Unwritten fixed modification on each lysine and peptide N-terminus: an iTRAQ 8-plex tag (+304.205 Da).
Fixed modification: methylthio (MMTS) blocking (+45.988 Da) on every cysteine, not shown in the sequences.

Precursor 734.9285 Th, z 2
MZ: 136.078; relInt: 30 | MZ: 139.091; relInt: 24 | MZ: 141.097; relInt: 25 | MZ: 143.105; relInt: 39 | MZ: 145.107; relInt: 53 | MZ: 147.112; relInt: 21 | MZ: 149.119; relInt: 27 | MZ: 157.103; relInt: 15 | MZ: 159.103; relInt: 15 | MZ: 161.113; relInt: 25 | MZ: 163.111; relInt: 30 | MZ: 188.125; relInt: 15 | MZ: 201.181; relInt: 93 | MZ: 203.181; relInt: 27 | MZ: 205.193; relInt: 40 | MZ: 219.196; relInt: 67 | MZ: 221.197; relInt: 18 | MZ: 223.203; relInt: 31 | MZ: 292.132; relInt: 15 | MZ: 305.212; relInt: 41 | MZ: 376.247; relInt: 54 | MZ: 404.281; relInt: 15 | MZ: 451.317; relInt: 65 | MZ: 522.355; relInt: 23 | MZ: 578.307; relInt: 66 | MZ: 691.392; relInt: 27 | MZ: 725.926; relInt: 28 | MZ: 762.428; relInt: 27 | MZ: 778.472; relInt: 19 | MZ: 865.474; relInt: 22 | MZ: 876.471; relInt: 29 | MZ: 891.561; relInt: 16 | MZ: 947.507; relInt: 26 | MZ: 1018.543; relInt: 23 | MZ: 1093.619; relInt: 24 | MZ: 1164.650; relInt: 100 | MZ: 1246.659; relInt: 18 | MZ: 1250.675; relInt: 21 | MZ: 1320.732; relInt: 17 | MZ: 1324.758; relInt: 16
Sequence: ASDIANAAK
Conf.: probable, 90%
Elemental formula: C49[13C]14H109N17[15N]2O20
Calculated mass: 1467.8507 Da
Bonds covered: 7 of 8
Neutral mass: 1467.842 Da
Order not shown by the fragments: S2-D3
Matched peaks: b3 578.307 | y1 451.317 | b1 376.247 | whole tag 305.212 | b6 876.471 | prec-18^2+ 725.926 | b4 691.392 | b5 762.428 | b7 947.507 | y8 1093.619 | b8 1018.543 | y2 522.355 | y5 778.472 | y6 891.561

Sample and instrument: Species listed for the study: Lupinus albus and Lupinus mutabilis. Experimental condition: material: embryonic axes; time: 96 h in vitro culture; medium: Heller medium. Digestion enzyme: trypsin. Acquisition instrument: Q Exactive.